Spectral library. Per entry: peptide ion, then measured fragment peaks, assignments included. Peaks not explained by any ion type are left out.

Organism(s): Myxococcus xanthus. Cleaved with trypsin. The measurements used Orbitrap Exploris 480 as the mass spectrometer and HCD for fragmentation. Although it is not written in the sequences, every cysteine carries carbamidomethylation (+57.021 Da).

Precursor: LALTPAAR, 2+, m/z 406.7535
(258.1471, 0.070) y5++
(268.1671, 0.052) int ALT-H2O
(286.1772, 0.044) int ALT
(298.2123, 0.076) b3
(305.6895, 0.077) y6-H2O++
(317.1945, 0.049) y3
(341.2117, 0.058) y7-H2O++
(397.2184, 0.100) y4-NH3
(397.7488, 0.050) prec-H2O++
(399.2588, 0.039) b4
(414.2462, 0.946) y4
(515.2949, 0.534) y5
(610.3719, 0.093) y6-H2O
(628.3762, 1.000) y6
(681.4027, 0.038) y7-H2O
(699.4172, 0.437) y7
P(correct): 99%

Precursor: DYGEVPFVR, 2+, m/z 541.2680
(251.1024, 1.000) a2
(274.1872, 0.084) y2
(279.0974, 0.174) b2
(286.1400, 0.051) int GEV
(336.1179, 0.110) b3
(465.1600, 0.071) b4
(501.2869, 0.048) y4-NH3
(518.3105, 0.569) y4
(617.3794, 0.280) y5
(746.4164, 0.095) y6
(803.4398, 0.784) y7
P(correct): 99%